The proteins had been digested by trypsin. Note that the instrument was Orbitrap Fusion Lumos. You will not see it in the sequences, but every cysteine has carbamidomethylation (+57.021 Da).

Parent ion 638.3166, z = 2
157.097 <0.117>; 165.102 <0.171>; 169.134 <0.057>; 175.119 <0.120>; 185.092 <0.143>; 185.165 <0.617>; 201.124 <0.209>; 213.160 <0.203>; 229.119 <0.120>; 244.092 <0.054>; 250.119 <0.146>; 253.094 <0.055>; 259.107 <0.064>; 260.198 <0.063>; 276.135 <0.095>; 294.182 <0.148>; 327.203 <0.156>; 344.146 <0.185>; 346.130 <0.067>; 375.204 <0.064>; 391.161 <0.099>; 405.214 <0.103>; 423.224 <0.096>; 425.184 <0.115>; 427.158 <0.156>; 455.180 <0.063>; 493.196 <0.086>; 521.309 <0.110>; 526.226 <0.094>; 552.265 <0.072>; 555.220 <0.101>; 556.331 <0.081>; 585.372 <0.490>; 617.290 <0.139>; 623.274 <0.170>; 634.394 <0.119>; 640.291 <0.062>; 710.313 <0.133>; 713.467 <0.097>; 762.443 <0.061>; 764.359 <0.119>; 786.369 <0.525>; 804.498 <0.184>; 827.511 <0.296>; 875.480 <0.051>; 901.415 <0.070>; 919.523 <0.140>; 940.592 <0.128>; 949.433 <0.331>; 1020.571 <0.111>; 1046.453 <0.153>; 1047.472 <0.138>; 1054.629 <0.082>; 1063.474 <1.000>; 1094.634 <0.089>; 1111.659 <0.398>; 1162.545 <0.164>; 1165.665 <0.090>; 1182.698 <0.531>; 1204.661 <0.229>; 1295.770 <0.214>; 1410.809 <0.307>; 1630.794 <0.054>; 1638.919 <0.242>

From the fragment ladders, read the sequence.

With a charge of 2+, the precursor at m/z 638.3166 amounts to 1274.619 Da as a neutral molecule.

y-ion ladder, read starting at the C-terminus, from H2O plus a proton (19.018):
y2 294.182: +275.164 = a gap (could be F + K, in either order)
y3 423.224: +129.042 = E
y4 552.265: +129.041 = E
y6 786.369: +234.104 = a gap (could be A + Y, or F + S, or H + P, in either order)
y7 949.433: +163.064 = Y
y8 1063.474: +114.041 = N
y9 1162.545: +99.071 = V
Final y -> MH+: 113.08 = L/I

Reading from the N-terminal end, the b series starts at a proton (1.007):
b2 213.160: +212.153 = a gap (could be L/I + V, in either order)
b3 327.203: +114.043 = N

These steps get as far as LVNY{234.104}EE{275.164}, leaving the gaps open. L stands for leucine or isoleucine, which have the same mass.

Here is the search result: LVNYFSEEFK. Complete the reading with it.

234.104: FS, 234.100 by calculation
275.164: FK, 275.163 by calculation
The peptide's calculated mass is 1274.618 Da.

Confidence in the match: 0.99
Peak assignments: 294.182 [y(2)+]; 423.224 [y(3)+]; 552.265 [y(4)+]; 786.369 [y(6)+]; 949.433 [y(7)+]; 1063.474 [y(8)+]; 1162.545 [y(9)+]; 213.160 [b(2)+]; 327.203 [b(3)+]; 405.214 [y(3)-H2O+]; 1046.453 [y(8)-NH3+]; 185.165 [a(2)+]; 425.184 [internal NYF]; 493.196 [internal FSEE]
Looks chimeric with: FQDIDLAGNINKPSILR, charge 3, m/z 638.69; its peaks: 175.119 [y(1)+]; 276.135 [b(2)+]; 391.161 [b(3)+]; 585.372 [y(5)+]; 713.467 [y(6)+]; 827.511 [y(7)+]; 940.592 [y(8)+]; 1111.659 [y(10)+]; 1182.698 [y(11)+]; 1410.809 [y(13)+]; 1638.919 [y(15)+]